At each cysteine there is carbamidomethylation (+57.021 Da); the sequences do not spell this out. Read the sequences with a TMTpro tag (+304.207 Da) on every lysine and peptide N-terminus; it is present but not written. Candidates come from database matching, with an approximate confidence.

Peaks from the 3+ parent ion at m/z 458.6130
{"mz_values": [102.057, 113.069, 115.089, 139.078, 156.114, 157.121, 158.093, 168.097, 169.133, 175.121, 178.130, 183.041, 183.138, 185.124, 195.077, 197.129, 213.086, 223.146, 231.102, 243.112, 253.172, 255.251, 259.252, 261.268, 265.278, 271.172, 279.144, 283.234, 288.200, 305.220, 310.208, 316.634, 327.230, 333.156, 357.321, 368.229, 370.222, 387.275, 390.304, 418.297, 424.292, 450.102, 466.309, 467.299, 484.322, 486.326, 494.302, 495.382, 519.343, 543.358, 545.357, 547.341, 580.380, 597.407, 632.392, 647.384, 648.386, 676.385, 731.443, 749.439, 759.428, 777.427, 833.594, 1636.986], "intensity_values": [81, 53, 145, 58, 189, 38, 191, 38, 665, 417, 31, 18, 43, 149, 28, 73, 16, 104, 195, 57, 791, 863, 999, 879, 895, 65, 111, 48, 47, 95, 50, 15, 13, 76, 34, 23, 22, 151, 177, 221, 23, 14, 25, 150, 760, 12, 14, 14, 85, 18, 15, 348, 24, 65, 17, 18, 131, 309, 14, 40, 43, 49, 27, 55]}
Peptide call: LEETLPVIR (99%)
PTMs: only the fixed ones | Precursor mass error: -5.7 ppm | Share of listed intensity explained: 32% | Cleavages seen: 8 of 8 | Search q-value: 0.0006
Explained peaks: 158.09 y1-NH3 | 175.12 y1 | 271.17 y2-NH3 | 288.20 y2 | 387.28 y3 | 390.30 a1 | 418.30 b1 | 466.31 y4-H2O | 467.30 y4-NH3 | 484.32 y4 | 519.34 a2 | 547.34 b2 | 580.38 y5-NH3 | 597.41 y5 | 648.39 a3 | 676.39 b3 | 749.44 a4 | 759.43 b4-H2O | 777.43 b4

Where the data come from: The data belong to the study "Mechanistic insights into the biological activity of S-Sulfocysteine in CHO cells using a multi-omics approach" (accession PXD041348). Sample: Cricetulus griseus. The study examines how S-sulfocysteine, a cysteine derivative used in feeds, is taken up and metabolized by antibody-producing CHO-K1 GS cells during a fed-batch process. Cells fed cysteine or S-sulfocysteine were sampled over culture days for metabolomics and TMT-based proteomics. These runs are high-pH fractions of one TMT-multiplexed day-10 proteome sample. Conditions of this sample: run type: fraction series; strain: CHO-K1 GS; material: cells; extract: tryptic peptides, high pH reversed-phase fraction; fraction: fraction 2. enzyme=trypsin. The instrument used was timsTOF Pro.